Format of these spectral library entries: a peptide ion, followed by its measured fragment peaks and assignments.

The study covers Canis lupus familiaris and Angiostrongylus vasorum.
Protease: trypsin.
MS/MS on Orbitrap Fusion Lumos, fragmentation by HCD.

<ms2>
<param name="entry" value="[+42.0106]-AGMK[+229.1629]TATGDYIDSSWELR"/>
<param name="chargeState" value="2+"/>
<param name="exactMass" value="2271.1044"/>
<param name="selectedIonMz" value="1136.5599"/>
<productMz>116.070 136.075 138.054 148.096 158.092 159.091 168.065 175.118 178.279 194.498 194.952 204.086 211.084 215.042 230.169 232.679 245.500 248.180 250.123 271.175 274.102 282.301 288.202 343.140 396.391 413.352 426.446 459.935 466.231 491.189 614.155 631.379 635.869 659.374 690.357 759.378 760.375 760.420 763.031 763.507 777.388 831.458 852.421 892.417 904.509 923.459 933.502 986.504 995.444 1047.836 1104.555 1115.048 1128.062 1168.559 1169.564 1233.674 1267.618 1341.612 1441.663 1495.723 1496.727 1513.696 1614.746 1947.483</productMz>
<rel_int>7 19 20 10 17 44 15 69 78 7 7 13 7 8 100 7 8 9 7 9 9 7 59 10 7 9 7 8 9 9 8 23 9 36 10 9 10 30 8 8 98 25 9 14 12 9 10 10 25 8 58 15 19 43 53 9 13 10 13 19 33 20 21 11</rel_int>
<annotation>"" "imm. Y" "" "" "y1-NH3" "imm. W" "" "y1" "" "" "" "" "" "" "intact tag" "" "" "" "" "y2-NH3" "internal TGD" "" "y2" "" "" "" "" "" "" "" "" "a4" "" "b4" "y5" "y6-H2O" "" "b5" "" "" "y6" "b6" "" "y7" "" "" "" "" "" "" "b9" "" "" "y9" "y9+i" "" "b10" "" "y12" "b12" "b12+i" "" "" ""</annotation>
</ms2>
Match probability: 99%

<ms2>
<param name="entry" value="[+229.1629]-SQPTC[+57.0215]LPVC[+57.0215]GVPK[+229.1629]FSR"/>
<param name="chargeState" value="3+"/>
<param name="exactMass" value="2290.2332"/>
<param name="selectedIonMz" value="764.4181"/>
<productMz>133.042 169.133 175.118 178.276 178.282 197.127 230.169 246.126 289.207 298.173 299.180 308.187 313.178 317.127 317.201 334.228 341.126 347.689 359.137 393.193 414.179 417.265 427.250 432.268 445.260 458.741 472.220 510.312 590.330 590.828 595.339 600.347 625.349 643.360 688.388 712.382 734.415 758.748 775.394 803.390 803.495 825.457 846.502 863.528 888.480 916.474 923.996 979.519 1019.617 1060.552 1067.059 1112.592 1179.647 1218.648 1221.656 1272.639 1278.714 1358.750 1375.770 1376.887 1489.859 1689.861 1846.976 1984.010</productMz>
<rel_int>23 15 17 20 26 8 54 7 9 13 14 9 14 8 26 7 10 20 16 12 9 17 9 15 82 7 12 8 7 11 10 10 18 35 34 21 8 7 29 79 7 9 30 54 29 49 17 10 27 7 19 7 39 14 8 7 20 10 100 8 7 7 9 7</rel_int>
<annotation>"imm. C(cam)" "internal PV-CO" "y1" "" "" "internal PV" "intact tag" "" "a1" "" "" "" "" "internal VC[+57.0215]G" "b1" "" "internal PTC[+57.0215]-H2O" "" "internal PTC[+57.0215]" "" "internal PVC[+57.0215]G" "a2" "b2-H2O" "y5^2" "b2" "" "internal PTC[+57.0215]L" "y7^2" "y8^2" "" "" "" "b4-H2O" "b4" "y10^2" "" "" "" "a5" "b5" "" "" "y5-NH3" "y5" "a6" "b6" "y14^2" "y15-NH3^2" "y7" "" "" "b8" "y8" "" "" "" "y9" "y10-NH3" "y10" "" "" "" "y14" ""</annotation>
</ms2>
Match probability: 99%